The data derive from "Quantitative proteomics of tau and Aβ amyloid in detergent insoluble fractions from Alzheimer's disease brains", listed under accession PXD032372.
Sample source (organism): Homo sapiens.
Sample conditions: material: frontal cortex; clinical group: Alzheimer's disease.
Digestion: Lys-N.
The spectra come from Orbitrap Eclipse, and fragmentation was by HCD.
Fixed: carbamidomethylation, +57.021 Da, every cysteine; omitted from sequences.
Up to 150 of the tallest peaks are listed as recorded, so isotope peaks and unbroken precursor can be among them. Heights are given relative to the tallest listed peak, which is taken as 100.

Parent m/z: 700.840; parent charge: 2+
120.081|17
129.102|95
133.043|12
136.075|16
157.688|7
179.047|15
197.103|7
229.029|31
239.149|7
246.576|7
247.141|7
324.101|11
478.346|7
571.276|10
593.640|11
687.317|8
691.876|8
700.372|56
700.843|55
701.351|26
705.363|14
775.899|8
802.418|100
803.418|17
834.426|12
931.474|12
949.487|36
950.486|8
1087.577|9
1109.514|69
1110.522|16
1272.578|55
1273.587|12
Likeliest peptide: KYCFPNYVGRP
Confidence in the match: 99%
Elemental formula: C65H93N17O16S; Calculated mass: 1399.6707 Da; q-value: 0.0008; Order not fixed by the main ion series: N6-P11
Annotated peaks: 120.081 imm. F, 133.043 imm. C(cam), 136.075 imm. Y, 324.101 int. YC, 700.843 prec^2+, 701.351 prec^2+ M+1, 705.363 y_6, 802.418 y_7, 803.418 y_7 M+1, 949.487 y_8, 950.486 y_8 M+1, 1109.514 y_9, 1110.522 y_9 M+1, 1272.578 y_10, 1273.587 y_10 M+1